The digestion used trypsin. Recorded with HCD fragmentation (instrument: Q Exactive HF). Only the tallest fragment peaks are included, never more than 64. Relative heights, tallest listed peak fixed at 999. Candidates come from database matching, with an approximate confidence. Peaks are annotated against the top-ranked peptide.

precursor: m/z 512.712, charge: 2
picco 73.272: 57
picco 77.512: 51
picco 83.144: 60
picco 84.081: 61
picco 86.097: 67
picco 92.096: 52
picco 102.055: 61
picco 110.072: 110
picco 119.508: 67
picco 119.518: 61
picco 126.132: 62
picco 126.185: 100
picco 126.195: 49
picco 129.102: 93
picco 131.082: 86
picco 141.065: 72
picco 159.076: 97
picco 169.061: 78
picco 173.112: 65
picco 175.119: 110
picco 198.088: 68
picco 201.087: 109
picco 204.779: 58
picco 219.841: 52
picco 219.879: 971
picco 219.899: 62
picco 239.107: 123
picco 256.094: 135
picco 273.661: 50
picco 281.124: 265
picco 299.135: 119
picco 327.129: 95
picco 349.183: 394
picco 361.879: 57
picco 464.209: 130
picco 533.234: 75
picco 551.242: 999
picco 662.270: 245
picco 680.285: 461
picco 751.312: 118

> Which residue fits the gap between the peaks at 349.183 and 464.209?
Gap 115.026: aspartate (D), residue mass 115.027.

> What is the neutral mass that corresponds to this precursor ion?
Neutral mass: 1023.409 Da; formula: (m/z − 1.00728) × 2.

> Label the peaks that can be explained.
a1 at 102.055, a2 at 159.076, b2-H2O at 169.061, y1 at 175.119, internal AE at 201.087, b3-H2O at 256.094, b4-H2O at 327.129, y3 at 349.183, y4 at 464.209, y5-H2O at 533.234, y5 at 551.242, y6-H2O at 662.270, y6 at 680.285

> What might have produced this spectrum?
1) EGSAESDSSR (99%)

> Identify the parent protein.
GH08870p (gb, Q9VB75), residues 43 to 52.